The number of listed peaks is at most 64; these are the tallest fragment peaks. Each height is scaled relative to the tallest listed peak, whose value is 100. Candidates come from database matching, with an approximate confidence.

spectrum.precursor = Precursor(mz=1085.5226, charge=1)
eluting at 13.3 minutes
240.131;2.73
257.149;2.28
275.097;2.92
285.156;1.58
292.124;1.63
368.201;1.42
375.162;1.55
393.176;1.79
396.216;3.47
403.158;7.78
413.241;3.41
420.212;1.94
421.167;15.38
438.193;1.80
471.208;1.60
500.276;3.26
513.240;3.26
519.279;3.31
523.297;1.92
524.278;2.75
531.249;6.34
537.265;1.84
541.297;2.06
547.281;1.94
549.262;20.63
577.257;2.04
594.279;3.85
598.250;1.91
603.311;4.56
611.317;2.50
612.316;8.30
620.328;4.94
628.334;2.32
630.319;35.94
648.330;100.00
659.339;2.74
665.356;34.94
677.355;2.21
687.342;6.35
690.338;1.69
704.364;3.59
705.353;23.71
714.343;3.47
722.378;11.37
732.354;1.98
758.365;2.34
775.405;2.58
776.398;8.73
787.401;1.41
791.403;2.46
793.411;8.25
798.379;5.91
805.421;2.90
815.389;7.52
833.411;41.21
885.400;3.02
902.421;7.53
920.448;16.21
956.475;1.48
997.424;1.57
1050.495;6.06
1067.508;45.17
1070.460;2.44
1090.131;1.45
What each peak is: y4 = 438.193; y5 +V = 537.265; y6 +K = 665.356; y7 +Q = 793.411; y8 +Y = 956.475; b3 +EYQ = 421.167; b4 +K = 549.262; b5 +V = 648.330; b6 +G = 705.353; b7 +Q = 833.411; b8 +S = 920.448; y7-18 = 775.405; y7-17 = 776.398; b4-18 = 531.249; b5-18 = 630.319; b6-18 = 687.342; b7-18 = 815.389; b8-18 = 902.421; a3 = 393.176; a5 = 620.328; a6 = 677.355; a7 = 805.421; precursor-18 = 1067.508; VGQ internal = 285.156; YQ internal = 292.124; QKVG internal = 413.241
Leading candidate: EYQKVGQSF (confident)
Chemical formula: C49H72N12O16
Error: -3.3 ppm
Explained intensity: 77%
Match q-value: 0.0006
Protein match: Sorting nexin-18 (SNX18, Q96RF0)
Residues: 463-471
Species: Homo sapiens
Precursor neutral mass: 1084.515 Da
Residues the ladder does not order: none

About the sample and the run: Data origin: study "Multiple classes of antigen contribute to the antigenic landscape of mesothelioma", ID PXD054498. This one is from Homo sapiens. Sample details: material: pleural effusion cells; clinical group: epithelioid malignant pleural mesothelioma; extract: HLA class I peptides (W6/32 immunoprecipitation). Data were acquired on peptides that had not been treated with a protease. The experiment used Bruker Daltonics timsTOF series as its mass spectrometer.